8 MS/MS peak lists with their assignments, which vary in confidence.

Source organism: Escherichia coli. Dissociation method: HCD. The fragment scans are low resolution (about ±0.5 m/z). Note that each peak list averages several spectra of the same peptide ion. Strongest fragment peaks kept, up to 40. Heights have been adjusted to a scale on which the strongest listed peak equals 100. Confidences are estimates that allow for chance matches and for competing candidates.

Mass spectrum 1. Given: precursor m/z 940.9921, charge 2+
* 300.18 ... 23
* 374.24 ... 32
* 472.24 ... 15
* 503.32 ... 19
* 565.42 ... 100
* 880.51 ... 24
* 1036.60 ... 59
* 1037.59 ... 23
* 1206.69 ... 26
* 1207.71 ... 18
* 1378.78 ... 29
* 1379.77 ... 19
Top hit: PYIEGDGIGVDVTPAML(+6.02)K
P(correct): 90%
Close rivals: none
Interpreted peaks: 374.24 = b3, 503.32 = b4, 565.42 = y5, 880.51 = y8, 1036.60 = y10, 1037.59 = y10 M+1, 1206.69 = y12, 1207.71 = y12 M+1, 1378.78 = y14, 1379.77 = y14 M+1

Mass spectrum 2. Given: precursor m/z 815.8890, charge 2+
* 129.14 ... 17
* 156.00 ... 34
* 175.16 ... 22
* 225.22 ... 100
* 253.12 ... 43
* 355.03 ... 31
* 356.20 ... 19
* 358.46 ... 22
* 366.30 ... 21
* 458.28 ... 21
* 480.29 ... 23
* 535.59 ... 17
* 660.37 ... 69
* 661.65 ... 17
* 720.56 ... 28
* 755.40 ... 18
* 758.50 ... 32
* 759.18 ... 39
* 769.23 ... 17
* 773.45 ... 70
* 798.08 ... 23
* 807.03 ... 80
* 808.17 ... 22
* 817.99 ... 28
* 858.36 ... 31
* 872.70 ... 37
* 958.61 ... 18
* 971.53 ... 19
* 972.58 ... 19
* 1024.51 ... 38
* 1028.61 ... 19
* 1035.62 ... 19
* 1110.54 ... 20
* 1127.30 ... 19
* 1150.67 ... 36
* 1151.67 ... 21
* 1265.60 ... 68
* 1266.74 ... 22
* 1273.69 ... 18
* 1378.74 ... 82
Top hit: N(+0.98)HLDDYVIGQEQAK
P(correct): 99%
Close rivals: none
Interpreted peaks: 129.14 = y1-H2O, 225.22 = a2, 253.12 = b2, 366.30 = b3, 458.28 = y4-NH3, 660.37 = y6, 755.40 = y7-H2O, 758.50 = y13^2, 773.45 = y7, 807.03 = p-H2O^2, 858.36 = b7, 872.70 = y8, 971.53 = b8, 1028.61 = b9, 1035.62 = y9, 1150.67 = y10, 1151.67 = y10 M+1, 1265.60 = y11, 1266.74 = y11 M+1, 1378.74 = y12

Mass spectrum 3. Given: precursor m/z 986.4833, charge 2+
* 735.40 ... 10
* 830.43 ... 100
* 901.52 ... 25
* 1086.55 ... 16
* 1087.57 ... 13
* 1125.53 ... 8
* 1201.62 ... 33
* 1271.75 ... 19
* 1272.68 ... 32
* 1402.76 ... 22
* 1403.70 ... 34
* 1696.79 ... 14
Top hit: GDQVAVMANGQAPGLPN(+0.98)GFK
P(correct): 90%
Close rivals: none
Interpreted peaks: 830.43 = y8, 901.52 = y9, 1086.55 = y11, 1087.57 = y11 M+1, 1125.53 = b12-NH3, 1271.75 = y13, 1402.76 = y14

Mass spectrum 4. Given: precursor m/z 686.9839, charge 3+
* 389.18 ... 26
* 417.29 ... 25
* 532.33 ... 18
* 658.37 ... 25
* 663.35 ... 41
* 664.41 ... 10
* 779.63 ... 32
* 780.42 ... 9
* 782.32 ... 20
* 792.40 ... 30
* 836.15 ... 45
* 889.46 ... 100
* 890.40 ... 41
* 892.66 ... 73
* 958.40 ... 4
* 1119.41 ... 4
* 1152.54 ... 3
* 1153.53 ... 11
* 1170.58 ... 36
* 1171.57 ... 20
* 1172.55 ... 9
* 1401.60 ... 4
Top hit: C(+57.02)DLLRPWNDPEMDIER
P(correct): 99%
Close rivals: none
Interpreted peaks: 389.18 = b3, 417.29 = y3, 532.33 = y4, 658.37 = b5, 663.35 = y5, 664.41 = y5 M+1, 779.63 = y12^2, 792.40 = y6, 836.15 = y13^2, 889.46 = y7, 890.40 = y7 M+1, 892.66 = y14^2, 1152.54 = b9-H2O, 1153.53 = b9-NH3, 1170.58 = b9, 1171.57 = b9 M+1, 1401.60 = y11

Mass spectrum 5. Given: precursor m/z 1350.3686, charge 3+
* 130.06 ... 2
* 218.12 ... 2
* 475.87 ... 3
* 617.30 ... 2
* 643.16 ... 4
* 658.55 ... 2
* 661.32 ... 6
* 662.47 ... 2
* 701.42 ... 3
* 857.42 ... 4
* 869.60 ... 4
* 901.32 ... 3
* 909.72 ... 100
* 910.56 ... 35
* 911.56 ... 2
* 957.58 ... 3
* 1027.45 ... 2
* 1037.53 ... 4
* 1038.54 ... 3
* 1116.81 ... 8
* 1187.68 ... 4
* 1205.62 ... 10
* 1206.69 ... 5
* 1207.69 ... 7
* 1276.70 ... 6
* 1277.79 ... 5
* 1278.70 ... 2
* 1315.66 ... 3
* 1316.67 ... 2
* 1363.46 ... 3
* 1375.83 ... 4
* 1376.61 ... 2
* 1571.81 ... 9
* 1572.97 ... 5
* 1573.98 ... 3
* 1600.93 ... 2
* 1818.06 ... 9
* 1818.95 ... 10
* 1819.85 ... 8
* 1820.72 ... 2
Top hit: IGTRPDNGMLSLGVSYRFGQGEAAPVVAPAPAPAPEVQTK
P(correct): 60%
Close rivals: anything else [40%]
Interpreted peaks: 130.06 = y1-NH3, 701.42 = y6, 857.42 = y18^2, 869.60 = y8, 909.72 = b17^2, 1116.81 = y23^2, 1187.68 = y12-H2O, 1205.62 = y12, 1206.69 = y12 M+1, 1276.70 = y13, 1277.79 = y13 M+1, 1375.83 = y14, 1571.81 = y16, 1572.97 = y16 M+1, 1818.06 = b17, 1818.95 = b17 M+1

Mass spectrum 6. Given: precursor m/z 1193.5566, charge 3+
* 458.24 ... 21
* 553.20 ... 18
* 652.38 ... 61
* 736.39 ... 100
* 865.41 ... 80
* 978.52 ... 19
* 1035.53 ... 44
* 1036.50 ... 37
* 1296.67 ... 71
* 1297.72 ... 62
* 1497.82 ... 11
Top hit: Q(-17.03)VNVNLELQQSSQNQVDSSSIFN(+0.98)GIEGAEMSNK
P(correct): 40%
Close rivals: Q(-17.03)VN(+0.98)VNLELQQSSQNQVDSSSIFNGIEGAEMSNK [5%]; Q(-17.03)VNVN(+0.98)LELQQSSQNQVDSSSIFNGIEGAEMSNK [5%]; Q(-17.03)VNVNLELQQSSQN(+0.98)QVDSSSIFNGIEGAEMSNK [5%]; anything else [45%]
Interpreted peaks (top candidate): 736.39 = y7, 865.41 = y8, 978.52 = y9, 1035.53 = y10, 1497.82 = y14

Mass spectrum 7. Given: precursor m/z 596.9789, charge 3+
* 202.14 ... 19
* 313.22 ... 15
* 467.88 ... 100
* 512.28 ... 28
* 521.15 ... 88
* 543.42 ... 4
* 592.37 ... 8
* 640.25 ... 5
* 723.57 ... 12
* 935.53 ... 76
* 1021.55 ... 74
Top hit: DLPGGTNLSPEFHGL(+6.02)TK
P(correct): 60%
Close rivals: anything else [40%]
Interpreted peaks: 467.88 = y8^2, 521.15 = y15^3, 543.42 = y5-H2O, 723.57 = y14-H2O^2, 1021.55 = y9

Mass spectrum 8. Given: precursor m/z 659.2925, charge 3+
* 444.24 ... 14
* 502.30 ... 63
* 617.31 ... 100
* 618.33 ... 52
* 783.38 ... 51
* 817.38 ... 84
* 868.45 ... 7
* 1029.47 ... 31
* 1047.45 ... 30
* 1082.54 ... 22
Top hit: E(-18.01)IGNGFSELN(+0.98)DAEDQAQR
P(correct): 30%
Close rivals: E(-18.01)IGN(+0.98)GFSELNDAEDQAQR [25%]; anything else [45%]
Interpreted peaks (top candidate): 502.30 = y4, 617.31 = y5, 618.33 = y5 M+1, 817.38 = y7, 1047.45 = y9